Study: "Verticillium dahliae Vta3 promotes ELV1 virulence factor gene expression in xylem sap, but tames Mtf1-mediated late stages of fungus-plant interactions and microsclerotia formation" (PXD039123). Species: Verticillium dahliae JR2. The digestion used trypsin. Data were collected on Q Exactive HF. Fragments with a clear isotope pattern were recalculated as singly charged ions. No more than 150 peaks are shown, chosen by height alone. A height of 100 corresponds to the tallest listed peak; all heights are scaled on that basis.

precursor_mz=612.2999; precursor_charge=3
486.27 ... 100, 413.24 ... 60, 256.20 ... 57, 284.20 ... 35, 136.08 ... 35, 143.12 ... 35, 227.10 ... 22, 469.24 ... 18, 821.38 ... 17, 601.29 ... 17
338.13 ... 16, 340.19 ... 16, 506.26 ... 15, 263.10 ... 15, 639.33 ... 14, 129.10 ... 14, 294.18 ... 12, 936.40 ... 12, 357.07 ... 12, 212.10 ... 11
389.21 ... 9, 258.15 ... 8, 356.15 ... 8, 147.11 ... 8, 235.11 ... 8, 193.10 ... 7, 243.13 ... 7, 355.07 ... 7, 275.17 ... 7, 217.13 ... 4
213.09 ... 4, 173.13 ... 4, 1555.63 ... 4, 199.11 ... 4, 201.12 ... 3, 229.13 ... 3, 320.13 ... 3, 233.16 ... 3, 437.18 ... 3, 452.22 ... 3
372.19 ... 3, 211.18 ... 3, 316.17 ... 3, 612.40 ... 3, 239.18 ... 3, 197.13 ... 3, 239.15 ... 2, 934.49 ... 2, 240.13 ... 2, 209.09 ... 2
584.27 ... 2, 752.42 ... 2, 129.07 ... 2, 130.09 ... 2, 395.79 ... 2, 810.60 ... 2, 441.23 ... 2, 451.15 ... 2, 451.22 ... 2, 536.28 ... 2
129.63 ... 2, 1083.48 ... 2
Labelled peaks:
y1-H2O: 129.10
y1-NH3: 130.09
imm Y: 136.08
a1: 143.12
y1: 147.11
EP-CO internal: 199.11
EP-H2O internal: 209.09
PN internal: 212.10
DP internal: 213.09
EP internal: 227.10
FD-CO internal: 235.11
IE internal: 243.13
a2: 256.20
y2-NH3: 258.15
FD internal: 263.10
y2: 275.17
b2: 284.20
FDG internal: 320.13
EPE-H2O internal: 338.13
IEP internal: 340.19
EPE internal: 356.15
y3-NH3: 372.19
y3: 389.21
b3: 413.24
DGYD internal: 451.15
y4-NH3: 469.24
y4: 486.27
y5-NH3: 584.27
y5: 601.29
b5: 639.33
b6: 752.42
y7: 821.38
y8: 936.40
y9: 1083.48
Sequence: (cam)-LIEPELFDGYDPNQK
ID confidence: 0.75
Measured neutral mass: 1833.878 Da